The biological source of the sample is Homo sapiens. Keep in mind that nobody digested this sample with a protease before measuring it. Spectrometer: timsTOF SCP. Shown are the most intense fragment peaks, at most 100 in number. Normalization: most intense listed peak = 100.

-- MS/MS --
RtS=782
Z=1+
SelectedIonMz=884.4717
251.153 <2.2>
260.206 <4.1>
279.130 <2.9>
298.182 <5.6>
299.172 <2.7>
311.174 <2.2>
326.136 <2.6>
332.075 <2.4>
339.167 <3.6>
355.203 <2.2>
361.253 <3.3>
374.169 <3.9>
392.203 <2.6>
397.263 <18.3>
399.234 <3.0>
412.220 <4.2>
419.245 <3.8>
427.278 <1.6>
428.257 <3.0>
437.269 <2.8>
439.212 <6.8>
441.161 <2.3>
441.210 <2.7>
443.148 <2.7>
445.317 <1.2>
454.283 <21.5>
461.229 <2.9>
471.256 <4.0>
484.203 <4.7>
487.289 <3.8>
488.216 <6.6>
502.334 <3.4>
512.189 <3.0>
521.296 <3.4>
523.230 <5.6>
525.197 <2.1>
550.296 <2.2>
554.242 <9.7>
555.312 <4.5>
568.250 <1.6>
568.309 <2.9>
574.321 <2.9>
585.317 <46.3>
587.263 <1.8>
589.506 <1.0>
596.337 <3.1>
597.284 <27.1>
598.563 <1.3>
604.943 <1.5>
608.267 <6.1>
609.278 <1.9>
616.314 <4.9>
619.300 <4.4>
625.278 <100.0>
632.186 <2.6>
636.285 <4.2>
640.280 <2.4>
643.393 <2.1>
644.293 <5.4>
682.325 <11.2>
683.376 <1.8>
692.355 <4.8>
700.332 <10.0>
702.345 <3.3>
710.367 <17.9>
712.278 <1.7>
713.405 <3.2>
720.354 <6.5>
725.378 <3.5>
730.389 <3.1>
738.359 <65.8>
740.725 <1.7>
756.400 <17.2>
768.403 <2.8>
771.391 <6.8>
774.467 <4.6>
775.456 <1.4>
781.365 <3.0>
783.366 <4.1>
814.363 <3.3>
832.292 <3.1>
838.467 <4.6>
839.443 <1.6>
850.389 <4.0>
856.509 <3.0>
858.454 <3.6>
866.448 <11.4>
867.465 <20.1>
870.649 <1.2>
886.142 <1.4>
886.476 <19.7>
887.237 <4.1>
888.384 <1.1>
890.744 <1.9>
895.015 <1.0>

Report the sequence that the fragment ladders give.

The neutral mass is 883.464 Da for the 1+ precursor at m/z 884.4717.

From the C-terminus, the y series, with water plus one proton (19.018) as its origin:
y2 260.206: +241.188 = a gap that fits K + L/I (order open)
y3 397.263: +137.057 = H
y4 454.283: +57.020 = G
y5 585.317: +131.034 = M
y6 700.332: +115.015 = D
Going from the last y ion to the whole peptide (MH+): 184.14 = a gap that fits A + L/I (order open)

b series, N-terminal residue first, counted from a proton (1.007):
b(n) 488.216: +487.209 = a gap (residues unknown)
b(n) 625.278: +137.062 = H
b(n) 738.359: +113.081 = L/I
MH+ - H2O - last b ion: 128.10 = K

That gives [gap 184.14]DMGHLK; these steps do not settle the rest. L = Leu or Ile.

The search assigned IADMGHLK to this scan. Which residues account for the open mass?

Gap 184.14 -> IA (184.121)
The peptide's calculated mass is 883.459 Da.

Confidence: very high
Peak identities: 251.153 -> int(HL), 260.206 -> y2, 397.263 -> y3, 439.212 -> int(MGHL), 441.161 -> int(DMGH), 454.283 -> y4, 488.216 -> b5, 568.309 -> y5-NH3, 585.317 -> y5, 597.284 -> a6, 625.278 -> b6, 682.325 -> y6-H2O, 700.332 -> y6, 710.367 -> a7, 720.354 -> b7-H2O, 738.359 -> b7, 771.391 -> y7, 866.448 -> prec-H2O, 867.465 -> prec-NH3